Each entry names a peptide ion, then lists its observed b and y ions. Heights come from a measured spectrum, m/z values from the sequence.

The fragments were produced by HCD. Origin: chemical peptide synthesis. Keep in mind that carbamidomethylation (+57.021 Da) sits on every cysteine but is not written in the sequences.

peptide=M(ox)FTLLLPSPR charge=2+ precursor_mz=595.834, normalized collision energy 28
peak 272.172 I=4 [y2]
peak 295.111 I=52 [b2]
peak 359.204 I=4 [y3]
peak 396.159 I=24 [b3]
peak 456.257 I=100 [y4]
peak 509.243 I=11 [b4]
peak 569.341 I=62 [y5]
peak 622.327 I=17 [b5]
peak 682.425 I=63 [y6]
peak 735.411 I=9 [b6]
peak 795.509 I=47 [y7]
peak 896.556 I=72 [y8]
peak 1043.625 I=9 [y9]

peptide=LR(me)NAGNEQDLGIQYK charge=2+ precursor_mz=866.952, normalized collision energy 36
peak 147.113 I=27 [y1]
peak 310.176 I=51 [y2]
peak 438.235 I=21 [y3]
peak 506.744 I=38 [b9(2+)]
peak 608.340 I=16 [y5]
peak 640.353 I=5 [b6]
peak 721.424 I=8 [y6]
peak 769.395 I=23 [b7]
peak 897.454 I=7 [b8]
peak 1012.481 I=100 [b9]
peak 1125.565 I=16 [b10]
peak 1182.586 I=74 [b11]
peak 1295.670 I=33 [b12]
peak 1423.729 I=21 [b13]

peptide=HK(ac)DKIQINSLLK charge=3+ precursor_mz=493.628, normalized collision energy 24
peak 147.113 I=42 [y1]
peak 260.197 I=18 [y2]
peak 276.150 I=30 [b4(2+)]
peak 332.692 I=77 [b5(2+)]
peak 396.722 I=49 [b6(2+)]
peak 408.253 I=7 [y7(2+)]
peak 453.264 I=27 [b7(2+)]
peak 460.313 I=10 [y4]
peak 551.294 I=8 [b4]
peak 553.801 I=23 [b9(2+)]
peak 574.356 I=57 [y5]
peak 610.343 I=23 [b10(2+)]
peak 664.378 I=23 [b5]
peak 666.885 I=11 [b11(2+)]
peak 671.409 I=20 [y11(2+)]
peak 687.440 I=100 [y6]
peak 815.499 I=81 [y7]

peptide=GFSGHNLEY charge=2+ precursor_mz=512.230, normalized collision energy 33
peak 182.081 I=100 [y1]
peak 205.097 I=14 [b2]
peak 292.129 I=2 [b3]
peak 357.172 I=4 [b7(2+)]
peak 486.210 I=10 [b5]
peak 600.253 I=23 [b6]
peak 675.310 I=3 [y5]
peak 713.337 I=33 [b7]
peak 732.331 I=2 [y6]
peak 819.363 I=12 [y7]
peak 842.379 I=30 [b8]

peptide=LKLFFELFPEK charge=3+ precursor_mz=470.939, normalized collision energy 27
peak 147.113 I=8 [y1]
peak 187.108 I=6 [y3(2+)]
peak 242.186 I=5 [b2]
peak 260.642 I=8 [y4(2+)]
peak 276.155 I=7 [y2]
peak 317.184 I=2 [y5(2+)]
peak 355.270 I=2 [b3]
peak 373.208 I=100 [y3]
peak 389.729 I=4 [b6(2+)]
peak 446.271 I=1 [b7(2+)]
peak 455.239 I=2 [y7(2+)]
peak 502.339 I=8 [b4]
peak 520.277 I=55 [y4]
peak 633.361 I=34 [y5]
peak 649.363 I=11 [y10(2+)]
peak 762.403 I=16 [y6]
peak 778.450 I=28 [b6]
peak 891.534 I=18 [b7]
peak 909.472 I=4 [y7]
peak 1038.602 I=1 [b8]
peak 1056.540 I=2 [y8]

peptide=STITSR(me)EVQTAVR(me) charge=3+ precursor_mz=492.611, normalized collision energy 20
peak 189.087 I=19 [b2]
peak 288.203 I=2 [y2]
peak 294.677 I=2 [y5(2+)]
peak 302.171 I=2 [b3]
peak 359.240 I=3 [y3]
peak 395.209 I=3 [b7(2+)]
peak 403.219 I=4 [b4]
peak 444.743 I=4 [b8(2+)]
peak 460.288 I=14 [y4]
peak 493.791 I=2 [y8(2+)]
peak 508.772 I=6 [b9(2+)]
peak 537.307 I=21 [y9(2+)]
peak 559.296 I=2 [b10(2+)]
peak 587.831 I=97 [y10(2+)]
peak 588.346 I=42 [y5]
peak 644.373 I=100 [y11(2+)]
peak 694.896 I=3 [y12(2+)]
peak 789.410 I=6 [b7]
peak 888.479 I=3 [b8]